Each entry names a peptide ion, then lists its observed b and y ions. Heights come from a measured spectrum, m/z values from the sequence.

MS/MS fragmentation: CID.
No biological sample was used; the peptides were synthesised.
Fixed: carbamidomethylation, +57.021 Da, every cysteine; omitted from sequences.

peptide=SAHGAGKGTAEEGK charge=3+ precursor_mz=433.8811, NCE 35
147.113 5 y1
159.076 8 b2
204.134 47 y2
241.111 1 b6²⁺
267.132 1 y5²⁺
296.135 17 b3
305.159 13 b7²⁺
333.177 6 y3
353.157 12 b4
384.193 3 b9²⁺
410.214 20 y8²⁺
419.712 14 b10²⁺
462.219 10 y4
474.243 3 y10²⁺
481.215 3 b6
484.233 4 b11²⁺
502.754 100 y11²⁺
533.257 12 y5
548.755 70 b12²⁺
571.283 25 y12²⁺
577.265 5 b13²⁺
609.310 7 b7
634.304 3 y6
666.332 1 b8
691.326 19 y7
767.379 2 b9
876.442 5 y9

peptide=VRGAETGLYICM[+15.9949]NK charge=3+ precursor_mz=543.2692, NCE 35
157.103 1 b3²⁺
256.177 1 b2
257.143 1 b5²⁺
261.156 3 y2
284.615 3 y4²⁺
307.666 1 b6²⁺
313.198 1 b3
336.177 3 b7²⁺
341.157 24 y5²⁺
384.235 5 b4
392.719 31 b8²⁺
408.191 10 y3
422.688 60 y6²⁺
474.251 59 b9²⁺
479.230 6 y7²⁺
507.741 9 y8²⁺
513.278 8 b5
530.793 100 b10²⁺
558.265 2 y9²⁺
568.222 71 y4
610.808 12 b11²⁺
614.326 4 b6
622.786 1 y10²⁺
658.305 1 y11²⁺
671.347 17 b7
681.306 61 y5
684.326 9 b12²⁺
686.815 2 y12²⁺
741.347 20 b13²⁺
784.431 54 b8
844.369 34 y6
947.495 26 b9
957.453 1 y7
1014.475 1 y8
1060.579 2 b10

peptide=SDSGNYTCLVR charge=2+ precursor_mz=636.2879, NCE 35
203.066 4 b2
274.187 13 y2
290.098 4 b3
324.679 1 y5²⁺
347.120 2 b4
387.271 14 y3
406.210 1 y6²⁺
461.163 11 b5
463.232 2 y7²⁺
491.742 1 y8²⁺
535.258 48 y9²⁺
547.302 40 y4
592.772 2 y10²⁺
624.226 29 b6
648.350 100 y5
725.274 9 b7
811.413 46 y6
885.304 5 b8
925.456 17 y7
982.477 22 y8
998.388 7 b9
1069.510 15 y9
1097.457 27 b10
1184.536 1 y10